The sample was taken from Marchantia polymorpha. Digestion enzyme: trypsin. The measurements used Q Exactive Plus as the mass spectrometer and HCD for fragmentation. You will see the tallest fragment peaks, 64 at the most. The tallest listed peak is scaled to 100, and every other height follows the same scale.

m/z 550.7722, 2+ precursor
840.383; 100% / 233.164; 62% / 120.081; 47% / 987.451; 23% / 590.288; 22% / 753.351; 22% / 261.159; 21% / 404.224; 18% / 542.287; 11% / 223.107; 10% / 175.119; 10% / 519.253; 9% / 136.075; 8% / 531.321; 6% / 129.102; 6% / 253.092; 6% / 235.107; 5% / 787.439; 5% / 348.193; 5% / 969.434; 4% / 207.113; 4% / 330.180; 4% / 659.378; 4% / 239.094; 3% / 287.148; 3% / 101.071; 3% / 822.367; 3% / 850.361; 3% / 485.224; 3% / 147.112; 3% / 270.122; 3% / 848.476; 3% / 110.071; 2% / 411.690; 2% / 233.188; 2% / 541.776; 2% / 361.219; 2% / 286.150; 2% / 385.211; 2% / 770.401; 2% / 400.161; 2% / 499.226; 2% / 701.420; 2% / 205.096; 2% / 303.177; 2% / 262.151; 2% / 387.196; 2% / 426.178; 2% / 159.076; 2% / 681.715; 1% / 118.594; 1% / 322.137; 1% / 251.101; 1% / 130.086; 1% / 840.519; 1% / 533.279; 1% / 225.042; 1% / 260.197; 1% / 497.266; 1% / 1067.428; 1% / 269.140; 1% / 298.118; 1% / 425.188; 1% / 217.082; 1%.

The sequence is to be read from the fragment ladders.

The precursor at m/z 550.7722 with charge 2+ has a neutral mass of 1099.530 Da.

Stepping through the y ions from the C-terminus, beginning from water plus a proton (19.018):
y1 175.119: +156.101 = R
y2 303.177: +128.058 = Q
y3 404.224: +101.047 = T
y4 519.253: +115.029 = D
y5 590.288: +71.035 = A
y6 753.351: +163.063 = Y
y7 840.383: +87.032 = S
y8 987.451: +147.068 = F
End of the y ladder to MH+: 113.09 = L/I

b series read N-terminus first; origin at a proton (1.007):
b2 261.159: +260.152 = a mass that would fit F + L/I
b3 348.193: +87.034 = S

The matched peptide is IFSYADTQR, calculated mass 1099.530 Da. The ladders do not distinguish L from I.

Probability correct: 0.99
Peak assignments: y7 840.383, a2 233.164, imm F 120.081, y8 987.451, y5 590.288, y6 753.351, b2 261.159, y3 404.224, int. SY-CO 223.107, y1 175.119, y4 519.253, imm Y 136.075, int. FS 235.107, b3 348.193, y8-H2O 969.434, int. FS-CO 207.113, b3-H2O 330.180, imm Q 101.071, y7-H2O 822.367, y8-H2O²⁺ 485.224, y7-H2O²⁺ 411.690, y2-NH3 286.150, y2 303.177, y3-NH3 387.196, int. SYA 322.137, int. SY 251.101, int. DT 217.082